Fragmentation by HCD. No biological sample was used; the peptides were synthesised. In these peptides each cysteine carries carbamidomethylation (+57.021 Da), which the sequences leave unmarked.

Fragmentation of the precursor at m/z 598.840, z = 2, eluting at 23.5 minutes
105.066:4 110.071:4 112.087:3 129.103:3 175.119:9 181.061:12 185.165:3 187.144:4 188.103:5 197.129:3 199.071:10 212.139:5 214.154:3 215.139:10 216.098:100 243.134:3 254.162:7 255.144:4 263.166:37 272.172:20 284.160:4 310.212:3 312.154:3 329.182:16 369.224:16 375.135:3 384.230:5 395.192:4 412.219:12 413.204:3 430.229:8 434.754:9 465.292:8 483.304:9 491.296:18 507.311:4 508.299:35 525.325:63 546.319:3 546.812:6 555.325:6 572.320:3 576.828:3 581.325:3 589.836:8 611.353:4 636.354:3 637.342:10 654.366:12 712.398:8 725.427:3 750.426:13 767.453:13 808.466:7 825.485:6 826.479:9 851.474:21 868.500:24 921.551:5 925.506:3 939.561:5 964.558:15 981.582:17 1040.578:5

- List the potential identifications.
  SQLTLEPRPR
P(correct): 99%
Lower-ranked matches: none found

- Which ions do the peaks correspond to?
  216.098 = b2, 525.325 = y4, 508.299 = y4-NH3, 868.500 = y7, 851.474 = y7-NH3, 272.172 = y2, 491.296 = y8^2, 981.582 = y8, 329.182 = b3, 964.558 = y8-NH3, 767.453 = y6, 750.426 = y6-NH3, 654.366 = y5, 412.219 = b4-H2O, 637.342 = y5-NH3, 199.071 = b2-NH3, 215.139 = internal-LT, 434.754 = y7^2, 175.119 = y1, 430.229 = b4, 589.836 = parent-H2O^2, 254.162 = y2-H2O, 546.812 = y9-NH3^2, 555.325 = y9^2, 188.103 = a2, 384.230 = y6^2, 255.144 = y2-NH3, 507.311 = y4-H2O, 187.144 = internal-LT-CO, 112.087 = immonium R-NH3, 197.129 = internal-LT-H2O, 413.204 = b4-NH3, 925.506 = b8, 636.354 = y5-H2O, 312.154 = b3-NH3, 546.319 = y9-H2O^2, 243.134 = internal-LE

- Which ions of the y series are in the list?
  y1, y2, y4, y5, y6, y7, y8 and y9.

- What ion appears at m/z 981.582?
  Peak m/z 981.582 -> y8: the last 8 residues (LTLEPRPR), charge 1+.

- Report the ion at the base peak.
  m/z 216.098 = b2; the first 2 residues (SQ), charge 1+.

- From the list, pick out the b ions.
  b2, b3, b4 and b8.